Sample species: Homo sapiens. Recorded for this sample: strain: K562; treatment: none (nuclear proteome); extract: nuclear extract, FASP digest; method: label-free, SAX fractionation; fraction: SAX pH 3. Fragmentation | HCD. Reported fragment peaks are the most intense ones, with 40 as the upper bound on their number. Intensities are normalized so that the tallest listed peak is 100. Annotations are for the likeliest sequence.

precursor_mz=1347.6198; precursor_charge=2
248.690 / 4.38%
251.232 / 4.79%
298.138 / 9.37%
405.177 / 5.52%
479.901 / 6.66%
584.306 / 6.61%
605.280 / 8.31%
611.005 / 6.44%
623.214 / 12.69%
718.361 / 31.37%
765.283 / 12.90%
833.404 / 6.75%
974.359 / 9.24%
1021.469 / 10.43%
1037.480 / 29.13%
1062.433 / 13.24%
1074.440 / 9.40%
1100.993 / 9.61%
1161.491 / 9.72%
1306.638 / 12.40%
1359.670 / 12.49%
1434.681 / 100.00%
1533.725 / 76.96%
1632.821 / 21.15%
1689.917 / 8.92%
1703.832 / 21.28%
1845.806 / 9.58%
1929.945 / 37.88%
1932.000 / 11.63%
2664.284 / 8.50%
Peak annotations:
| m/z | ion |
|---|---|
| 605.280 | y5 |
| 718.361 | y6 +I |
| 833.404 | y7 +D |
| 1037.480 | y9 +GF |
| 1434.681 | y14 |
| 1533.725 | y15 +V |
| 1632.821 | y16 +V |
| 1703.832 | y17 +A |
| 1929.945 | y19 +PE |
| 405.177 | b4 |
| 765.283 | b7 +MND |
| 1062.433 | b10 +PEA |
| 1161.491 | b11 +V |
| 974.359 | b9-NH3 |
| 298.138 | int. PEA |
Possible identities:
1. AAFDMNDPEAVVSPGGVGFDINC[+57.0215]GVR (90%)
Mods: carbamidomethylation on C23
Molecular formula: C115H176N32O39S2
Theoretical neutral mass: 2693.2214 Da
Mass error: +1.4 ppm
Intensity explained: 74%
Organism: Homo sapiens